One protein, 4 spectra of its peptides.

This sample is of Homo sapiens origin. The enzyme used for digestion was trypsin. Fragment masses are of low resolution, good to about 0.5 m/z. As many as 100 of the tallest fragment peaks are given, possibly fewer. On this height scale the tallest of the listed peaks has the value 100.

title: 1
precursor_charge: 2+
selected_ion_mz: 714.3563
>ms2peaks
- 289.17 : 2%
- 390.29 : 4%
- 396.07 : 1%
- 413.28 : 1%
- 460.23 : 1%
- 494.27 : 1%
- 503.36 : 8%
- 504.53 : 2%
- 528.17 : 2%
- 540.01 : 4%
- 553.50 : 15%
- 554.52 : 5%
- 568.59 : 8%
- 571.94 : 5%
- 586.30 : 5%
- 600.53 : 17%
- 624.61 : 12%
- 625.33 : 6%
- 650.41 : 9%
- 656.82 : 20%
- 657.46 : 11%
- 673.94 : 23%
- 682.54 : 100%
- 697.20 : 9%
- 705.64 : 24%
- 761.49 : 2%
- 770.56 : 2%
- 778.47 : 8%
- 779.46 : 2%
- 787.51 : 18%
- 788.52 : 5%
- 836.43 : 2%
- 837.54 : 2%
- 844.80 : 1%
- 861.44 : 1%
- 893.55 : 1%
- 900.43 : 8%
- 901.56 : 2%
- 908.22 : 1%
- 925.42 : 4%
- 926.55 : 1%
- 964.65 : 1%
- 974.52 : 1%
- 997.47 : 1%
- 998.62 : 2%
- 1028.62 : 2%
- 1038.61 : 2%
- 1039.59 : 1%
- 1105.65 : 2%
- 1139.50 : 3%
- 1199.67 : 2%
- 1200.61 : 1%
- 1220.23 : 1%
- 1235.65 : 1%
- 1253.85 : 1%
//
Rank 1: DIGNQLHM(ox)LTNR (0.99)
Matched peaks:
705.64  parent-H2O²⁺
656.82  y11²⁺
787.51  y6
600.53  y10²⁺
650.41  y5
900.43  y7
503.36  y4
778.47  b7
571.94  y9²⁺
788.52  y6 M+1
390.29  y3
925.42  b8
1139.50  b10
289.17  y2
761.49  b7-NH3
1028.62  y8
504.53  y4 M+1
1038.61  b9
779.46  b7 M+1
901.56  y7 M+1
926.55  b8 M+1
1039.59  b9 M+1

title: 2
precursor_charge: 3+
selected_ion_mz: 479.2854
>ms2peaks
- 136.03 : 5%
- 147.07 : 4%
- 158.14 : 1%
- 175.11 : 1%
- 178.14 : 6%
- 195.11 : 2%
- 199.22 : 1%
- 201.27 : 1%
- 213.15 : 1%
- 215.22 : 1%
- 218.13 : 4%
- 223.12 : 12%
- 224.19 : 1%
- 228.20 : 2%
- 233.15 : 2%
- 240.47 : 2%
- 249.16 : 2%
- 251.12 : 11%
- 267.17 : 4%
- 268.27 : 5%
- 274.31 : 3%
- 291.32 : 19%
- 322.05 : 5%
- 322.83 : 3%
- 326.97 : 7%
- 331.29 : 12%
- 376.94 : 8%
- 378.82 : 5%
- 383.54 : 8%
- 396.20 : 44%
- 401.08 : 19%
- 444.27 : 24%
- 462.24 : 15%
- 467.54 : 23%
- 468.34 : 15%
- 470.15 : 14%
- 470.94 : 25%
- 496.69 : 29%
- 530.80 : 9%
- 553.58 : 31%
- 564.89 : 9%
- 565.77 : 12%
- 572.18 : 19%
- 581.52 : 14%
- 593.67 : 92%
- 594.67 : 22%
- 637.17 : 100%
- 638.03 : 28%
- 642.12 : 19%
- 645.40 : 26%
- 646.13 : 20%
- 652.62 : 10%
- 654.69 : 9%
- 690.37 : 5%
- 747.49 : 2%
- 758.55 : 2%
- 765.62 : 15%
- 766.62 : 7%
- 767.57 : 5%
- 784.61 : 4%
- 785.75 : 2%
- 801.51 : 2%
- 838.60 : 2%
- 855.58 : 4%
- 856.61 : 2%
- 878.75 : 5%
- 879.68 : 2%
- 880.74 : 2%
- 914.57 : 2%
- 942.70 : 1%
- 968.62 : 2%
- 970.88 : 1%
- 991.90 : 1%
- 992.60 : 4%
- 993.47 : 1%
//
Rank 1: YSGHLLLAHIIAK (0.99)
Matched peaks:
637.17  y12²⁺
593.67  y11²⁺
396.20  y11³⁺
553.58  b10²⁺
496.69  y9²⁺ or b9²⁺
645.40  b12²⁺
444.27  y4
291.32  y5²⁺
765.62  y7
581.52  y5
331.29  y3
223.12  a2 or b4²⁺
251.12  b2
652.62  y6
564.89  y10²⁺
383.54  y7²⁺
326.97  y6²⁺
766.62  y7 M+1
878.75  y8
992.60  b9
218.13  y2
784.61  b7
855.58  b8
147.07  y1
785.75  b7 M+1
879.68  y8 M+1
856.61  b8 M+1
993.47  b9 M+1

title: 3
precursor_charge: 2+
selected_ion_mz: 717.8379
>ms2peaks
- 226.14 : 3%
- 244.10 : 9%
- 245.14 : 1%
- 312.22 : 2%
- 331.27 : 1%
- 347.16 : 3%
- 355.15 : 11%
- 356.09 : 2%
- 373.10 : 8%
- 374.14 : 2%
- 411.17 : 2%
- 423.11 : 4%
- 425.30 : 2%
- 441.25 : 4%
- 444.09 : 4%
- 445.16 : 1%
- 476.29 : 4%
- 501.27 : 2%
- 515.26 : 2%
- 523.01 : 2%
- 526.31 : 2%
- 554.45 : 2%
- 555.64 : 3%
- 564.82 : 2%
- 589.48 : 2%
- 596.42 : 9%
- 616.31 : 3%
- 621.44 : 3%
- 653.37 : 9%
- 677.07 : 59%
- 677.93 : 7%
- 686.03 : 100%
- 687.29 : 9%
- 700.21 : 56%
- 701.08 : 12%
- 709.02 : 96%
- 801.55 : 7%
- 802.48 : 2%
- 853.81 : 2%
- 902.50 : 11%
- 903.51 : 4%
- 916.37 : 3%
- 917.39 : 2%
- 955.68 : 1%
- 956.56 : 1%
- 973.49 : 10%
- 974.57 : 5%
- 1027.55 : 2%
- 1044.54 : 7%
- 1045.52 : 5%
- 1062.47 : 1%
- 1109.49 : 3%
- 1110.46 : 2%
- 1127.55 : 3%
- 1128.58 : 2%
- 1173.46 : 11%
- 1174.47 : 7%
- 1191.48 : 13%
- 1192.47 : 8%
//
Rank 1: ENM(ox)AATNWKEPK (0.98)
Matched peaks:
709.02  parent-H2O²⁺
1191.48  b10 or y10
1173.46  b10-H2O
355.15  y3-H2O
902.50  y7
973.49  y8
596.42  y10²⁺ or b10²⁺
244.10  b2 or y2
653.37  y11²⁺
687.29  y5
1044.54  y9
974.57  y8 M+1
903.51  y7 M+1
444.09  b4-H2O
916.37  b8-H2O
616.31  b6-H2O
501.27  y4
1062.47  b9

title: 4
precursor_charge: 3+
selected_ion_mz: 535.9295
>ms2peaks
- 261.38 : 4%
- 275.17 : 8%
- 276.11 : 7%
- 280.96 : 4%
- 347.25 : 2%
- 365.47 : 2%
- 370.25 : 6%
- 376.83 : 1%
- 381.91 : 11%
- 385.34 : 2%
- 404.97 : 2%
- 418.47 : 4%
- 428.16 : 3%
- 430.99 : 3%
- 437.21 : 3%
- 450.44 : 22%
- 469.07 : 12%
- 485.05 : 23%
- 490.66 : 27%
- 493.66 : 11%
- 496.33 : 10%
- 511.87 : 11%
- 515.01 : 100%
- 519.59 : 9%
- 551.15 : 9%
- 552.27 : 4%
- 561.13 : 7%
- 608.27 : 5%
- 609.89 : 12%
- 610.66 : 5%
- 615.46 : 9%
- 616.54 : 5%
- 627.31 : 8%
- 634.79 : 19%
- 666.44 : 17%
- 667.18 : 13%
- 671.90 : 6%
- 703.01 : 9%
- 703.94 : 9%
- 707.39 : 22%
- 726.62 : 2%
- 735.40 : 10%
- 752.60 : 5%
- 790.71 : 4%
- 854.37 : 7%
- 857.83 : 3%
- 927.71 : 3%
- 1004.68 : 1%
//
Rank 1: HHLVQHM(ox)VSAM(ox)QR (0.99)
Matched peaks:
490.66  y12³⁺ or b8-H2O²⁺
707.39  y6
450.44  b7²⁺
666.44  y11²⁺
609.89  y10²⁺
496.33  y8²⁺
615.46  b5
275.17  b2
854.37  y7
370.25  b3-H2O
608.27  y5
261.38  y4²⁺

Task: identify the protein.
Transformation/transcription domain-associated protein (TRRAP, Q9Y4A5).